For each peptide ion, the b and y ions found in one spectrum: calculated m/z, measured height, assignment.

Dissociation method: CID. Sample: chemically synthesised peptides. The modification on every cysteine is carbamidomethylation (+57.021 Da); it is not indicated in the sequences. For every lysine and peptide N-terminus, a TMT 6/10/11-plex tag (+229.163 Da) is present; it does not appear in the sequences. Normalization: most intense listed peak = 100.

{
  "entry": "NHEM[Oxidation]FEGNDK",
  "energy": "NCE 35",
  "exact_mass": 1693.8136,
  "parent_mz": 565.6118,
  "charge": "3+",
  "msms": [[241.1397, 2, "b2²⁺"], [303.1765, 2, "y3²⁺"], [305.6609, 15, "b3²⁺"], [331.6872, 2, "y4²⁺"], [344.2131, 5, "b1"], [376.2757, 32, "y1"], [379.1786, 32, "b4²⁺"], [396.2085, 1, "y5²⁺"], [452.7129, 26, "b5²⁺"], [469.7427, 10, "y6²⁺"], [481.2720, 23, "b2"], [491.3027, 24, "y2"], [517.2342, 100, "b6²⁺"], [543.2604, 27, "y7²⁺"], [545.7449, 36, "b7²⁺"], [602.7664, 14, "b8²⁺"], [605.3456, 21, "y3"], [607.7817, 1, "y8²⁺"], [610.3146, 15, "b3"], [660.2798, 26, "b9²⁺"], [662.3671, 70, "y4"], [676.3112, 1, "y9²⁺"], [757.3500, 10, "b4"], [791.4097, 19, "y5"], [904.4185, 2, "b5"], [938.4781, 8, "y6"]]
}

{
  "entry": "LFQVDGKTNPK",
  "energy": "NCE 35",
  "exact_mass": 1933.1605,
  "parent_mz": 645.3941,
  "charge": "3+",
  "msms": [[343.2543, 9, "b1"], [344.7132, 2, "y4²⁺"], [376.2757, 5, "y1"], [473.3285, 23, "y2"], [490.3227, 7, "b2"], [523.3422, 1, "y5²⁺"], [551.8528, 100, "y6²⁺"], [587.3714, 5, "y3"], [609.3663, 12, "y7²⁺"], [618.3813, 9, "b3"], [623.8817, 10, "b7²⁺"], [658.9006, 5, "y8²⁺"], [674.4055, 6, "b8²⁺"], [688.4191, 6, "y4"], [717.4497, 8, "b4"], [722.9298, 13, "y9²⁺"], [731.4269, 25, "b9²⁺"], [779.9533, 2, "b10²⁺"], [796.4641, 34, "y10²⁺"], [832.4766, 56, "b5"], [889.4981, 67, "b6"], [1102.6985, 2, "y6"]]
}

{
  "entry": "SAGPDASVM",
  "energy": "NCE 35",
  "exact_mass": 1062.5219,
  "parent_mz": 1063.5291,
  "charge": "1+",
  "msms": [[317.2022, 3, "b1"], [388.2393, 7, "b2"], [445.2608, 7, "b3"], [619.2756, 1, "y6"], [657.3405, 100, "b5"], [676.2971, 2, "y7"], [728.3776, 23, "b6"], [747.3342, 2, "y8"], [815.4097, 39, "b7"], [914.4781, 48, "b8"]]
}